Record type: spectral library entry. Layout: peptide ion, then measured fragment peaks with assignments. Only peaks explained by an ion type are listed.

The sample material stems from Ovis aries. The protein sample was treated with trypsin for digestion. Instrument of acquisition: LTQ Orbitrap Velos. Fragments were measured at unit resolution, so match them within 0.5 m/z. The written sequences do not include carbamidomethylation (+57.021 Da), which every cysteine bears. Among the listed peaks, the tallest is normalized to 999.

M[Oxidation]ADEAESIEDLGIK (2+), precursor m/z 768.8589
316.1	181	b3-H2O
317.1	187	b3-NH3 or y3
334.2	165	b3
430.3	218	y4
463.1	243	b4
516.2	188	b5-H2O
534.2	191	b5
545.5	290	y5
645.3	159	b6-H2O
663.3	235	b6
674.5	597	y6
675.4	198	y6 isotope
732.3	116	b7-H2O
787.5	314	y7
788.5	138	y7 isotope
845.4	102	b8-H2O
863.3	172	b8
874.6	999	y8
875.6	459	y8 isotope
985.7	134	y9-H2O
1003.7	801	y9
1004.6	342	y9 isotope
1074.7	572	y10
1075.7	187	y10 isotope
1203.8	326	y11
1204.7	214	y11 isotope
1220.5	157	b11
1318.8	287	y12
1319.8	164	y12 isotope
1390.8	105	b13
Chance of being right: 99%

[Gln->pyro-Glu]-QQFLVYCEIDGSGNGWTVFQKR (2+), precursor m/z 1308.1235
387.2	112	b3
500.3	339	b4
578.4	174	y4
599.2	286	b5
677.5	110	y5
778.6	163	y6
1009.1	61	y17^2
1021.7	175	y8
1022.7	78	y8 isotope
1058.7	44	y18^2
1192.8	205	y10
1193.7	96	y10 isotope
1243.8	40	y21-H2O^2
1279.9	97	y11
1336.8	999	y12
1337.8	563	y12 isotope
1434.9	47	y13-NH3
1451.9	293	y13
1452.8	153	y13 isotope
1565.0	140	y14
1565.9	89	y14 isotope
1694.1	84	y15
1695.1	110	y15 isotope
1837.1	100	y16-NH3
1854.0	114	y16
1855.1	100	y16 isotope
Chance of being right: 99%

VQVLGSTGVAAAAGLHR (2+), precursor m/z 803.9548
312.2	116	y2
327.3	283	b3
482.3	314	y4
497.4	87	b5
553.4	392	y5
554.2	82	y5 isotope
584.7	89	y13^2
624.4	482	y6
625.5	145	y6 isotope
640.9	149	y14^2
690.6	195	y15^2
695.6	544	y7
696.5	125	y7 isotope
749.4	99	y8-NH3
766.5	999	y8
767.5	296	y8 isotope
865.6	285	y9
912.5	94	b10
922.6	631	y10
923.7	230	y10 isotope
983.5	103	b11
1023.7	410	y11
1024.6	130	y11 isotope
1110.7	236	y12
1111.7	156	y12 isotope
1167.7	852	y13
1168.7	269	y13 isotope
1280.8	264	y14
1281.9	135	y14 isotope
1380.0	146	y15
Chance of being right: 99%

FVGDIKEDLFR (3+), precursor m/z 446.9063
175.1	28	y1
219.1	537	a2
247.1	238	b2
419.2	89	b4
460.9	188	y7^2
546.9	999	y9^2
596.5	80	y10^2
679.4	46	y5
Chance of being right: 99%

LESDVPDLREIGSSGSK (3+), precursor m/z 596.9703
215.1	329	a2
243.1	326	b2
330.3	42	b3
445.2	43	b4
516.4	86	y15^3 or a5
517.4	809	y10^2
522.4	39	y6
526.3	127	b5-H2O
544.3	256	b5
545.3	37	b5 isotope
623.6	433	y12^2
673.1	297	y13^2
730.7	125	y14^2
738.4	159	b7-H2O
756.3	102	b7
757.3	33	b7 isotope
773.9	999	y15^2
838.5	76	y16^2
Chance of being right: 99%